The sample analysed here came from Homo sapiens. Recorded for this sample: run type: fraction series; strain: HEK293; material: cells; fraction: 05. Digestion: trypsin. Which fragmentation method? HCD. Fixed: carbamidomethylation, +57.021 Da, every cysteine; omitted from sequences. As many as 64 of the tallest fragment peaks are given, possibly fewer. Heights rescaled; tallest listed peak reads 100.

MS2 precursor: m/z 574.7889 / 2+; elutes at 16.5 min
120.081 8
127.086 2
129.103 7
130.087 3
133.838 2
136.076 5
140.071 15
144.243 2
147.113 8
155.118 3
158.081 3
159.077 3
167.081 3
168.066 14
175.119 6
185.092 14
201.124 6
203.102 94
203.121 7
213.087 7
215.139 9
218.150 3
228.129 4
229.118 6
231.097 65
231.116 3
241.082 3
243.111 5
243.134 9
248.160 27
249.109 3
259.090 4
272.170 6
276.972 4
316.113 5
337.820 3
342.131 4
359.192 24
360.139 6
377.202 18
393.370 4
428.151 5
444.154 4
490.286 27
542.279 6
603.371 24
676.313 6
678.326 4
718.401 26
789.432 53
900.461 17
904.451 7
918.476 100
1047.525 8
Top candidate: TEEADLLQ(deam)TK 99%
Modifications: deamidation on Q8
Elemental formula: C48H81N11O21
Monoisotopic mass: 1147.5608 Da
Precursor error: +2.1 ppm
Matched intensity: 78%
Bond coverage: 9 of 9
Species: Homo sapiens
Measured neutral mass: 1147.563 Da
Order not fixed by the main ion series: none
Peaks accounted for: 129.103 [y1-18] | 130.087 [y1-17] | 147.113 [y1] | 201.124 [internal-DL-28] | 203.102 [a2] | 213.087 [b2-18] | 215.139 [internal-LQ(deam)-28] | 229.118 [internal-DL] | 231.097 [b2] | 241.082 [internal-EE-18] | 243.134 [internal-LQ(deam)] | 248.160 [y2] | 259.090 [internal-EE] | 316.113 [internal-EAD] | 342.131 [b3-18] | 359.192 [y3-18] | 360.139 [b3] | 377.202 [y3] | 490.286 [y4] | 603.371 [y5] | 718.401 [y6] | 789.432 [y7] | 900.461 [y8-18] | 918.476 [y8] | 1047.525 [y9]